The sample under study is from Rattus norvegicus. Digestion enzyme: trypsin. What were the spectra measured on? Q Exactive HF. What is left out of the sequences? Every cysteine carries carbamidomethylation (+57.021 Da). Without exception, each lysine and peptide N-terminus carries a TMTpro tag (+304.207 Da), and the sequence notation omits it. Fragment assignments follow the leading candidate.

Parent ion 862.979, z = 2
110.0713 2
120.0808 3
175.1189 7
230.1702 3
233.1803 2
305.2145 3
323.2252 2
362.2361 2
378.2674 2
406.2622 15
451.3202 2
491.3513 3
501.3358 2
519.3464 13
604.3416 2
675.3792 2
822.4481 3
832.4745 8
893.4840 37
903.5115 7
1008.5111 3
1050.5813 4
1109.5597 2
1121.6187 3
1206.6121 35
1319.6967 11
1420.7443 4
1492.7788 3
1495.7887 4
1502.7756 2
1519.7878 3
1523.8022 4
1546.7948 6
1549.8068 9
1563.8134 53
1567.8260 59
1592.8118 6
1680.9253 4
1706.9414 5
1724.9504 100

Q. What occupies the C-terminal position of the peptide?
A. Arginine [R].

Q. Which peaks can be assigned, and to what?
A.
* 120.0808 = imm(F)
* 175.1189 = y1
* 305.2145 = whole tag
* 378.2674 = a1
* 406.2622 = b1
* 491.3513 = a2
* 501.3358 = b2-H2O
* 519.3464 = b2
* 604.3416 = y6
* 675.3792 = y7
* 822.4481 = y8
* 832.4745 = b5
* 893.4840 = y9
* 903.5115 = b6
* 1008.5111 = y10
* 1050.5813 = b7
* 1109.5597 = y11
* 1121.6187 = b8
* 1206.6121 = y12
* 1319.6967 = y13
* 1724.9504 = precursor

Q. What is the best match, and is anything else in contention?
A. TLPTDAFAGTSLAR
Reliability: firm

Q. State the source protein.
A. SLIT and NTRK-like family, member 3 (Slitrk3, D4A062), residues 518 to 531.

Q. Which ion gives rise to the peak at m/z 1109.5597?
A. You are looking at y11 at m/z 1109.5597, which corresponds to the last 11 residues (TDAFAGTSLAR), charge 1+.